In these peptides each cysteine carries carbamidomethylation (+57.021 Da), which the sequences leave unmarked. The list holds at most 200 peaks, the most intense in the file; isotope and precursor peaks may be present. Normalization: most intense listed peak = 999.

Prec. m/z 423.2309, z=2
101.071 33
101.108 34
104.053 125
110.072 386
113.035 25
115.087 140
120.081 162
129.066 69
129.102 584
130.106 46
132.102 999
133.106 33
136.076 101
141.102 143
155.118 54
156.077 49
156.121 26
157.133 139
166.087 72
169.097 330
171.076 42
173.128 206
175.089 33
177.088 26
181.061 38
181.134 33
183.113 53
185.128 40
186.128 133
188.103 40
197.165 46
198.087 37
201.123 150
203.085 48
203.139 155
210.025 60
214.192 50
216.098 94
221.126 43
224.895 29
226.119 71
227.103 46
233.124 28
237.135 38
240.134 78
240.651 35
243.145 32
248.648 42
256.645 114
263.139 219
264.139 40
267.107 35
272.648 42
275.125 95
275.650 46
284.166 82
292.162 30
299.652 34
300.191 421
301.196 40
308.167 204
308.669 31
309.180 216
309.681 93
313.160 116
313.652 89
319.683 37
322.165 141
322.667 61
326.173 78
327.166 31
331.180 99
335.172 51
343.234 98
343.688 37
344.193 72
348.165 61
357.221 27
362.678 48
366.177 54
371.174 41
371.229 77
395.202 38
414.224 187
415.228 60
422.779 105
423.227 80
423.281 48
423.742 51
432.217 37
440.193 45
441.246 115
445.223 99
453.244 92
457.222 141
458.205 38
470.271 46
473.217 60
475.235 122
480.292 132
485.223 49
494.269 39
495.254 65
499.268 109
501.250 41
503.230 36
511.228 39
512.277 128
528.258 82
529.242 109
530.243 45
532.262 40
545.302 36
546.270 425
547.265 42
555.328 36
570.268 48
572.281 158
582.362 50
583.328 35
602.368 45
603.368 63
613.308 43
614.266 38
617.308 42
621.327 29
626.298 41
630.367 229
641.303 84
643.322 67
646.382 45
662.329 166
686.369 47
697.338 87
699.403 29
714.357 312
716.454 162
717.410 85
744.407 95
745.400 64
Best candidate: TNKMAPAL (confidence 99%)
Theoretical neutral mass: 844.4477 Da; Intensity explained: 38%; Cleavages seen: 7 of 7; From protein: NADH dehydrogenase [ubiquinone] iron-sulfur protein 7, mitochondrial (NDUFS7, O75251); Location: 127-134; Residues whose order the peaks leave open: none
Peak labels:
- 132.10: y1 +L
- 203.14: y2 +A
- 300.19: y3 +P
- 371.23: y4 +A
- 630.37: y6 +KM
- 744.41: y7 +N
- 216.10: b2 +TN
- 344.19: b3 +K
- 475.24: b4 +M
- 546.27: b5 +A
- 643.32: b6 +P
- 322.17: b6^2
- 714.36: b7 +A
- 185.13: y2-H2O
- 198.09: b2-H2O
- 327.17: b3-NH3
- 457.22: b4-H2O
- 458.21: b4-NH3
- 528.26: b5-H2O
- 529.24: b5-NH3
- 626.30: b6-NH3
- 313.16: b6-H2O^2
- 313.65: b6-NH3^2
- 697.34: b7-NH3
- 188.10: a2
- 686.37: a7
- 414.22: p-H2O^2
- 240.13: internal APA
- 331.18: internal KMA
- 371.17: internal MAPA
- 445.22: internal NKMA
- 101.11: imm K
- 104.05: imm M
- 133.11: y1 M+1
- 301.20: y3 M+1
- 322.67: b6^2 M+1
- 530.24: b5-NH3 M+1

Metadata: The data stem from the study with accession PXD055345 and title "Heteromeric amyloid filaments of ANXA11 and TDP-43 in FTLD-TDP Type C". The sample material stems from Homo sapiens. The sample: material: prefrontal cortex, sarkosyl-insoluble filament extract; clinical group: FTLD-TDP type C; extract: sarkosyl-insoluble, chymotrypsin digest; fraction: 2. The proteins were cleaved with chymotrypsin. Recorded with HCD fragmentation (instrument: Q Exactive Plus).